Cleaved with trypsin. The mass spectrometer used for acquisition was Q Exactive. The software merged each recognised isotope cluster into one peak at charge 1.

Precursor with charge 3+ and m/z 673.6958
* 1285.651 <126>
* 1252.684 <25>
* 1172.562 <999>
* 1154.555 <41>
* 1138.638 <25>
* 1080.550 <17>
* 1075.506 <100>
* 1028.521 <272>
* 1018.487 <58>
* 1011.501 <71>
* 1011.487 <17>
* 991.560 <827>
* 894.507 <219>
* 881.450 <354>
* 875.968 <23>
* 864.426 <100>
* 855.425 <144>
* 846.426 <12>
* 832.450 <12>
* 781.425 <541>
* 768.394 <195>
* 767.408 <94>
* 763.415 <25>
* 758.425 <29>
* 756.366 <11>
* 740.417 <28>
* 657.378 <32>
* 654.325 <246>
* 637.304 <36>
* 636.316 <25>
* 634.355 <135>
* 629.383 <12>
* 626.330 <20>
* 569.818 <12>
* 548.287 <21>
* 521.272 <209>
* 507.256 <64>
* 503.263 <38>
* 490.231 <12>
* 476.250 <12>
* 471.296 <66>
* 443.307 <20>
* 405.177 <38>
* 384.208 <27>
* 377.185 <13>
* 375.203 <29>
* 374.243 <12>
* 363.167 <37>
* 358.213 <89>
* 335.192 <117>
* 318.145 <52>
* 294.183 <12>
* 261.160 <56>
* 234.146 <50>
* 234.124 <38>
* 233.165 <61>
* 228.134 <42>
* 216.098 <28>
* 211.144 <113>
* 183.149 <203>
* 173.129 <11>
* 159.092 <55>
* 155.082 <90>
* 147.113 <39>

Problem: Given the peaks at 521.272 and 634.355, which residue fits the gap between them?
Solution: The gap equals 113.083 and corresponds to leucine or isoleucine (L/I), which has a residue mass of 113.084.

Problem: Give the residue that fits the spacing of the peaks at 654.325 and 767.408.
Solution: The observed gap, 113.083, agrees with the residue mass of leucine or isoleucine (L/I), 113.084.

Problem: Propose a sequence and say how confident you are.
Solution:
  KYSQFINFPIFLWTSK	firm, 99%

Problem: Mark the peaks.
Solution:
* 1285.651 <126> ?
* 1252.684 <25> y10
* 1172.562 <999> ?
* 1154.555 <41> ?
* 1138.638 <25> y9
* 1080.550 <17> ?
* 1075.506 <100> ?
* 1028.521 <272> b8
* 1018.487 <58> ?
* 1011.501 <71> ?
* 1011.487 <17> b8-NH3
* 991.560 <827> y8
* 894.507 <219> y7
* 881.450 <354> b7
* 875.968 <23> ?
* 864.426 <100> b7-NH3
* 855.425 <144> ?
* 846.426 <12> ?
* 832.450 <12> ?
* 781.425 <541> y6
* 768.394 <195> ?
* 767.408 <94> b6
* 763.415 <25> y6-H2O
* 758.425 <29> internal-PIFLWT
* 756.366 <11> ?
* 740.417 <28> ?
* 657.378 <32> internal-PIFLW
* 654.325 <246> b5
* 637.304 <36> b5-NH3
* 636.316 <25> b5-H2O
* 634.355 <135> y5
* 629.383 <12> ?
* 626.330 <20> a5
* 569.818 <12> y9++
* 548.287 <21> internal-FLWT
* 521.272 <209> y4
* 507.256 <64> b4
* 503.263 <38> y4-H2O
* 490.231 <12> b4-NH3
* 476.250 <12> internal-SQFI
* 471.296 <66> internal-PIFL
* 443.307 <20> ?
* 405.177 <38> ?
* 384.208 <27> b6++
* 377.185 <13> ?
* 375.203 <29> b6-H2O++
* 374.243 <12> internal-IFL
* 363.167 <37> internal-SQF
* 358.213 <89> internal-FPI
* 335.192 <117> y3
* 318.145 <52> ?
* 294.183 <12> ?
* 261.160 <56> internal-FI
* 234.146 <50> y2
* 234.124 <38> ?
* 233.165 <61> internal-FI-CO
* 228.134 <42> internal-IN
* 216.098 <28> internal-SQ
* 211.144 <113> internal-PI
* 183.149 <203> internal-PI-CO
* 173.129 <11> ?
* 159.092 <55> ?
* 155.082 <90> ?
* 147.113 <39> y1

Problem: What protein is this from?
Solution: Histidine kinase/HSP90-like ATPase domain-containing protein (NEMVEDRAFT_v1g181671, A7RT97), residues 272 to 287.

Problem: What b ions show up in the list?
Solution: b4, b5, b6, b7 and b8.

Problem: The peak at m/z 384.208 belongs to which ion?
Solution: m/z 384.208 is labelled b6++, which refers to the first 6 residues (KYSQFI), charge 2+.